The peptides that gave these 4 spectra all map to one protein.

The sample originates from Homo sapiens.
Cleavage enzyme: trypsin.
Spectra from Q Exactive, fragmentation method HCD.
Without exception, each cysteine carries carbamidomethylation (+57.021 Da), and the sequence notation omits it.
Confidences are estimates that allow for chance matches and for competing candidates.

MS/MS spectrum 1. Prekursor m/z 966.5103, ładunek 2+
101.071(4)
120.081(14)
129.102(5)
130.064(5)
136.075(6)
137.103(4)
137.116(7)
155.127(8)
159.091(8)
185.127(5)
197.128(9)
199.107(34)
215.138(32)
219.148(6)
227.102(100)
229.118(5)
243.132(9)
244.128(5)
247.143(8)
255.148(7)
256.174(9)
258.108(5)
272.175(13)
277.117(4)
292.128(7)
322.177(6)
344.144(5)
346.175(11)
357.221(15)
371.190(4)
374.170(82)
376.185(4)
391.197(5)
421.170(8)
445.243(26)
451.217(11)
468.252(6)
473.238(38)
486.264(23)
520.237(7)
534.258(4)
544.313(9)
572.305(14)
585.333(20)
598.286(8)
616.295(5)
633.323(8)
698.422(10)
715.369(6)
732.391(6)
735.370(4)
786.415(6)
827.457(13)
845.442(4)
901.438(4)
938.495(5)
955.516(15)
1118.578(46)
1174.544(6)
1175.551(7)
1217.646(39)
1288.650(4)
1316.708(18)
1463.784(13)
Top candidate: ELPEFVVYQEIVETTK[+8.0142]
ID confidence: 99%
Alternatives: none found
Interpreted peaks: 101.071 Imm-Q, 120.081 Imm-F, 136.075 Imm-Y, 137.116 y1-H2O, 155.127 y1, 199.107 int PE-CO, 215.138 a2, 219.148 int FV-CO, 227.102 int PE, 229.118 int VE, 243.132 b2, 247.143 int FV, 256.174 y2, 258.108 int QE, 277.117 int EF, 292.128 int YQ, 322.177 b3-H2O, 357.221 y3, 371.190 int QEI, 374.170 int PEF, 376.185 int EFV, 391.197 int VYQ, 421.170 int YQE, 451.217 b4-H2O, 468.252 y4-H2O, 473.238 int PEFV, 486.264 y4, 520.237 int VYQE, 534.258 int YQEI, 572.305 int PEFVV, 585.333 y5, 598.286 b5-H2O, 616.295 b5, 698.422 y6, 715.369 b6, 732.391 y12^2+, 735.370 int PEFVVY, 827.457 y7, 845.442 y14^2+, 938.495 y8-NH3, 955.516 y8, 1118.578 y9, 1217.646 y10, 1316.708 y11, 1463.784 y12

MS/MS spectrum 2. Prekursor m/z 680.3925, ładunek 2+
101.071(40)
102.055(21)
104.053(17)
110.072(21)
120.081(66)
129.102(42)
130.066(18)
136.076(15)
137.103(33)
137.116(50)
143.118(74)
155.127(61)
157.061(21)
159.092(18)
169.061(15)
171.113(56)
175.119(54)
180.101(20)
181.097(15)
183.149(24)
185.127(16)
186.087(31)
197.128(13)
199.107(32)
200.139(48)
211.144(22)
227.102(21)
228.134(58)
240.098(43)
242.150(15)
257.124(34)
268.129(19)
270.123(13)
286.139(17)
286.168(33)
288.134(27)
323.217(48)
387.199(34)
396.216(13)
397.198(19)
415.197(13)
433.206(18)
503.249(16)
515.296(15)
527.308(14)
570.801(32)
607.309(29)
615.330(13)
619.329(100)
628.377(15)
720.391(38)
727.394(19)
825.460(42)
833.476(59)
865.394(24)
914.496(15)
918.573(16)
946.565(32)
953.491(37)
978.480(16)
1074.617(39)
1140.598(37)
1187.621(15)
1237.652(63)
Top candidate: R[+10.0083]PVEDLILQMK[+8.0142]
ID confidence: 99%
Alternatives: none found
Interpreted peaks: 101.071 Imm-Q, 102.055 Imm-E, 104.053 Imm-M, 137.116 y1-H2O, 155.127 y1, 286.168 y2, 396.216 y3-H2O, 397.198 y3-NH3, 527.308 y4, 607.309 b5, 720.391 b6, 833.476 b7, 946.565 b8, 1074.617 b9

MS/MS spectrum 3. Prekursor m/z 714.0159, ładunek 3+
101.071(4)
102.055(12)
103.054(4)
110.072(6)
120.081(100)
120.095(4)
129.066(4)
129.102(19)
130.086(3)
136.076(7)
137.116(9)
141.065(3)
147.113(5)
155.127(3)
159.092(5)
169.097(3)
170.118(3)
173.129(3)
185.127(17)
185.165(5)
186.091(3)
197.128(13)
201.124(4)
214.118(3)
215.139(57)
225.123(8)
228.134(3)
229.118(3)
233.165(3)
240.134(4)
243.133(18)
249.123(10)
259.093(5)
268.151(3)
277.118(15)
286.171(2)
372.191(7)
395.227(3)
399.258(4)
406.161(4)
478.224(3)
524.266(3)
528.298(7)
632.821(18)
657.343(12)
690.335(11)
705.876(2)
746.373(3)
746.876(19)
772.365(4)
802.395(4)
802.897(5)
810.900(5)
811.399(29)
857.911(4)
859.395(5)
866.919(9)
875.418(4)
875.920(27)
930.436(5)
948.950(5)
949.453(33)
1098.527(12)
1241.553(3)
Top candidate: ELFEELDR[+10.0083]PAASDEELTR[+10.0083]
ID confidence: 99%
Alternatives: none found
Interpreted peaks: 102.055 a1, 120.081 Imm-F, 169.097 int PA, 185.127 y1, 201.124 int LD-CO, 215.139 a2, 225.123 b2-H2O, 229.118 int LD, 240.134 int PAA, 243.133 b2, 249.123 int FE-CO, 259.093 int EE, 277.118 int FE, 286.171 y2, 372.191 b3-H2O, 395.227 int LDR[+10.0083], 399.258 y3, 406.161 int FEE, 524.266 int ELDR[+10.0083], 528.298 y4, 632.821 y11^2+, 657.343 y5, 690.335 y12^2+, 746.876 y13^2+, 772.365 y6, 802.395 y14-H2O^2+, 802.897 y14-H2O^2+ isotope, 811.399 y14^2+, 859.395 y7, 866.919 y15-H2O^2+, 875.920 y15^2+, 930.436 y8, 949.453 y16^2+, 1098.527 y10

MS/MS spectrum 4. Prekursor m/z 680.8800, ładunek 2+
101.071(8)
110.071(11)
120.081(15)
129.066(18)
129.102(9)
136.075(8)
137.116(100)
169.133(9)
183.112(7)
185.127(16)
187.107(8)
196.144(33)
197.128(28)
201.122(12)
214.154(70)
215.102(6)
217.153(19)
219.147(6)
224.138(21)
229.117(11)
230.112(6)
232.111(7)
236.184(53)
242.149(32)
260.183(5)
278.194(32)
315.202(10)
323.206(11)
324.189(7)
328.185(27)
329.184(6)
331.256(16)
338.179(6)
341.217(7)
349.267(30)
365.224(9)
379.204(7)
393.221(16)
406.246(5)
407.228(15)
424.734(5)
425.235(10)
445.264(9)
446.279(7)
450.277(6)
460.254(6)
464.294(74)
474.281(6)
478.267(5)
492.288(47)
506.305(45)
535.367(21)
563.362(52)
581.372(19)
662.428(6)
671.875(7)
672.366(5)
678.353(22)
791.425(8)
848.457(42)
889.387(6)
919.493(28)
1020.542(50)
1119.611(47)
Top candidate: QIVTAGLGDHLAR[+10.0083]
ID confidence: 99%
Alternatives: none found
Interpreted peaks: 101.071 a1, 110.071 Imm-H, 185.127 y1, 214.154 a2, 224.138 b2-H2O, 230.112 int TAG, 242.149 b2, 323.206 b3-H2O, 324.189 b3-NH3, 341.217 b3, 424.734 y8^2+, 425.235 b4-NH3, 460.254 y9^2+, 506.305 y4, 671.875 p-H2O^2+, 672.366 p-NH3^2+, 678.353 y6, 848.457 y8, 919.493 y9, 1020.542 y10, 1119.611 y11

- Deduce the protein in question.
  Probable ATP-dependent RNA helicase DHX37 (DHX37, Q8IY37).

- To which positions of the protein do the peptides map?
  RPVEDLILQMK (703-713), ELFEELDRPAASDEELTR (811-828), QIVTAGLGDHLAR (927-939), ELPEFVVYQEIVETTK (975-990).

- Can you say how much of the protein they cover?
  5%, that is 58 of 1157 residues.